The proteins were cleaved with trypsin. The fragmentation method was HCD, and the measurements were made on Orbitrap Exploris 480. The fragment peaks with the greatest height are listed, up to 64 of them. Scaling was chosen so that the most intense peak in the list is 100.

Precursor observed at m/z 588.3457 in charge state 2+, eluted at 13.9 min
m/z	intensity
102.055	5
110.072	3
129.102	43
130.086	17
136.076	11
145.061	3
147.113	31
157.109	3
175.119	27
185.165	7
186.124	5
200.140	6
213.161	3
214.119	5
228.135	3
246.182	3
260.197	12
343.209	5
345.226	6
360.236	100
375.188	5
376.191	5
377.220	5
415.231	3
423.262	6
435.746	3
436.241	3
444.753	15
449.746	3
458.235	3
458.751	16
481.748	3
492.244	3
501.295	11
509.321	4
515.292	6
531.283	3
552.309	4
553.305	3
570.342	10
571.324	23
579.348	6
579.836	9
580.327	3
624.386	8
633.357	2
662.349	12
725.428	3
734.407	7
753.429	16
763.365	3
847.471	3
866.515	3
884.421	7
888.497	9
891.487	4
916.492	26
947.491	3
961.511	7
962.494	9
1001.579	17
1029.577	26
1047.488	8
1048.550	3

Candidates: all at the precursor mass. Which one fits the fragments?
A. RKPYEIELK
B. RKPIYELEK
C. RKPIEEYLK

Option: C; peptide: RKPIEEYLK.

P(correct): 0.99
Fragment annotation:
102.06  immonium E
129.10  y1-H2O
130.09  y1-NH3
136.08  immonium Y
147.11  y1
260.20  y2
377.22  b6^2
423.26  y3
449.75  b7-H2O^2
458.75  b7^2
515.29  b8^2
552.31  y4
579.84  precursor-NH3^2
624.39  b5
753.43  b6
888.50  a7
891.49  y7
916.49  b7
1001.58  y8-H2O
1029.58  b8